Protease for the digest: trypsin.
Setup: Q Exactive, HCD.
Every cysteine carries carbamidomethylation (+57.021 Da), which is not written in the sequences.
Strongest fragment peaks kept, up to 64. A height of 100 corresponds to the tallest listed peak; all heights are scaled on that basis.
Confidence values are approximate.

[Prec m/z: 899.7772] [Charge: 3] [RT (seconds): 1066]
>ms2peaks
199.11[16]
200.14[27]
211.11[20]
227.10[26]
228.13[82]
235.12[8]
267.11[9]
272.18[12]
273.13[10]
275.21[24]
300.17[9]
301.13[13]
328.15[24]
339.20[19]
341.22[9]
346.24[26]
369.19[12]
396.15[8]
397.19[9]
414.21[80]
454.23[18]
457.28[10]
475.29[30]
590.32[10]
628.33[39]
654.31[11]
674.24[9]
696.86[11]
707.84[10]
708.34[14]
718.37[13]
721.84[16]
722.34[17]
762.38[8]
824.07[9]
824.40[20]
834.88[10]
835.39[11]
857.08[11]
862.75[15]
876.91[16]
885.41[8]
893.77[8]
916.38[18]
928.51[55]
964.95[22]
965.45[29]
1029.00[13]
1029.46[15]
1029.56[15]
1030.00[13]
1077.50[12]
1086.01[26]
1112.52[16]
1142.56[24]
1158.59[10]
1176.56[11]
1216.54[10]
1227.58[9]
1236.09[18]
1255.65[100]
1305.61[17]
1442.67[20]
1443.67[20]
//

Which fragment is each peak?
y2 275.21, y3 346.24, y4 475.29, y5 590.32, y6 718.37, y8 928.51, y9 1029.56, y10 1158.59, y11 1255.65, y11^2 628.33, y12^2 696.86, y16^2 964.95, y17^2 1029.00, y18^2 1086.01, y19^2 1142.56, y20^3 824.07, b2 228.13, b3 414.21, b10 1305.61, b11 1442.67, b11^2 721.84, b13^2 834.88, b14^2 885.41, y4-H2O 457.28, y18-NH3^2 1077.50, b2-NH3 211.11, b3-NH3 397.19, a2 200.14, prec-H2O^3 893.77, TP internal 199.11, PE internal 227.10, HP internal 235.12, EH internal 267.11, WL-CO internal 272.18, NW-CO internal 273.13, WL internal 300.17, NW internal 301.13, PET internal 328.15, PIQ internal 339.20, EEH internal 396.15, PIQD internal 454.23, PIQDEA internal 654.31, b11^2+i 722.34, y20^3+i 824.40, b13^2+i 835.39, y16^2+i 965.45, b11+i 1443.67

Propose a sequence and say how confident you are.
LNWLNKYDEEHPETPIQDEAKK (prob. 99%)